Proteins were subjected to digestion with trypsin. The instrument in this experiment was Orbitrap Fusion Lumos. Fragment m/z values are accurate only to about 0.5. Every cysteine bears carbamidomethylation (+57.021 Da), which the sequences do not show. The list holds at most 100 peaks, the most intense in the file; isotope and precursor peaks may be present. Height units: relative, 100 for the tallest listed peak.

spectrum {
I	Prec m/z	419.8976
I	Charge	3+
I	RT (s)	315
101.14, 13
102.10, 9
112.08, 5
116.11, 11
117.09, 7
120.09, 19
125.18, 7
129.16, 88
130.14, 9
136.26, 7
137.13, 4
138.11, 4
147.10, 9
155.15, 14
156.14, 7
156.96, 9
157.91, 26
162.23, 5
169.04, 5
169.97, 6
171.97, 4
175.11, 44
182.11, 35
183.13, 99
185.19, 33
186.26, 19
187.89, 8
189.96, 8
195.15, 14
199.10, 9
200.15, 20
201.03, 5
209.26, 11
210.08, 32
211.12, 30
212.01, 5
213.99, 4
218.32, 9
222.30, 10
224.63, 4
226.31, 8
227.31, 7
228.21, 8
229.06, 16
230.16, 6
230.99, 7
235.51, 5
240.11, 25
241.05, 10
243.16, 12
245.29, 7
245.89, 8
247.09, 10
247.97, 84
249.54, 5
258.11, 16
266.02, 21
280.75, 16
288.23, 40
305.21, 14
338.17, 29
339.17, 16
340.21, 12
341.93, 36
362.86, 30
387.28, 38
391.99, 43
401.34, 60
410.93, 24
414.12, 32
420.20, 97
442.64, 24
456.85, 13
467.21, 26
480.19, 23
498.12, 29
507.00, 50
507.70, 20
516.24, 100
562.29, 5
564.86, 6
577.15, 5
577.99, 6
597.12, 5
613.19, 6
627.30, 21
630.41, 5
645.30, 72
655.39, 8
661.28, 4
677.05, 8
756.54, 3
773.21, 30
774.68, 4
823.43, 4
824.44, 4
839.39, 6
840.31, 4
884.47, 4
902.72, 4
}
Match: QVQEKEDLLR (0.99)
Modifications: none
Elemental formula: C53H92N16O19
Calculated monoisotopic mass: 1256.6725 Da
Precursor mass error: -1.2 ppm
Precursor neutral mass: 1256.671 Da
Peak identities:
* 175.11 = y(1)
* 288.23 = y(2)
* 401.34 = y(3)
* 516.24 = y(4)
* 645.30 = y(5)
* 387.28 = y(6) 2+
* 228.21 = b(2)
* 884.47 = y(7)-H2O
* 210.08 = b(2)-H2O
* 338.17 = b(3)-H2O
* 467.21 = b(4)-H2O
* 362.86 = b(6)-H2O 2+
* 839.39 = b(7)-H2O
* 101.14 = a(1)
* 200.15 = a(2)
* 414.12 = prec-H2O 3+